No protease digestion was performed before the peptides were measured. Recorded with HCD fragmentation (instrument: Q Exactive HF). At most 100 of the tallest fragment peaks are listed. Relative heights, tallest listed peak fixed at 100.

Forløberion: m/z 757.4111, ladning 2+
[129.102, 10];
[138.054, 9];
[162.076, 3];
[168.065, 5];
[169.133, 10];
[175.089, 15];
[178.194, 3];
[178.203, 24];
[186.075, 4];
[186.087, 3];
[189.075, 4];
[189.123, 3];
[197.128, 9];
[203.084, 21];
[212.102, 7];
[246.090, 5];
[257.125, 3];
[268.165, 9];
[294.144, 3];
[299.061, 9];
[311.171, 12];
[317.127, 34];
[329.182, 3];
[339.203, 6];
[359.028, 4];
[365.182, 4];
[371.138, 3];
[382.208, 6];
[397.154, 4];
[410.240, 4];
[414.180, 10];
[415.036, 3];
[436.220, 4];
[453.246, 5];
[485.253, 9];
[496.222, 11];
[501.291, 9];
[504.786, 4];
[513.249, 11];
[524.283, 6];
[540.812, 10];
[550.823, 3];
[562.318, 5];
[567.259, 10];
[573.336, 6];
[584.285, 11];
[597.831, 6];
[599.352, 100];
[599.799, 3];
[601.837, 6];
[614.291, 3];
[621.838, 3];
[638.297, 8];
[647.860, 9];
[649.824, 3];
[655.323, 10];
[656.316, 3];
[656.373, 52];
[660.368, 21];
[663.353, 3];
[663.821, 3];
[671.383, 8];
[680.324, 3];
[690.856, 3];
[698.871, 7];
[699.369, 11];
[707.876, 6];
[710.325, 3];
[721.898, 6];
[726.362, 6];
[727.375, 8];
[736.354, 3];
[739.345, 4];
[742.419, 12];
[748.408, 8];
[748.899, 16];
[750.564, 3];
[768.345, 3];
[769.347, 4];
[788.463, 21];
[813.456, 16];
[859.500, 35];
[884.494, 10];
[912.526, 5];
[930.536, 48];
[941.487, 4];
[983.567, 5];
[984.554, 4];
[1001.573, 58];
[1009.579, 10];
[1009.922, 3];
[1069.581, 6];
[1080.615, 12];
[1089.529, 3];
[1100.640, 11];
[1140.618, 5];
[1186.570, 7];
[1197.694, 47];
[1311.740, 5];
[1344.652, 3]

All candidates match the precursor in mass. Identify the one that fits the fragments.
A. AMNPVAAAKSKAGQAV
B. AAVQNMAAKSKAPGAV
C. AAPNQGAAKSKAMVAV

A, namely AMNPVAAAKSKAGQAV. The number of matched b and y ions is 27 for A, 4 for B and 4 for C.

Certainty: very high
Peak annotations:
  169.133 PV-28 internal
  175.089 a2
  186.087 GQ internal
  189.123 y2
  197.128 PV internal
  203.084 b2
  212.102 NP internal
  246.090 MN internal
  257.125 AGQ internal
  268.165 PVA internal
  311.171 NPV internal
  317.127 b3
  339.203 PVAA internal
  382.208 NPVA internal
  397.154 b4-17
  410.240 PVAAA internal
  414.180 b4
  485.253 a5
  496.222 b5-17
  501.291 y11^2
  513.249 b5
  550.823 y12^2
  567.259 b6-17
  573.336 y6
  584.285 b6
  599.352 y13^2
  638.297 b7-17
  647.860 y14-17^2
  655.323 b7
  656.373 y14^2
  660.368 y7
  663.353 b14^2
  698.871 b15^2
  699.369 b15^2+i
  721.898 y15^2
  726.362 b8
  748.408 prec-18^2
  748.899 prec-17^2
  788.463 y8
  859.500 y9
  912.526 y10-18
  930.536 y10
  941.487 b10
  983.567 y11-18
  984.554 y11-17
  1001.573 y11
  1069.581 b11
  1100.640 y12
  1140.618 b12
  1197.694 y13
  1311.740 y14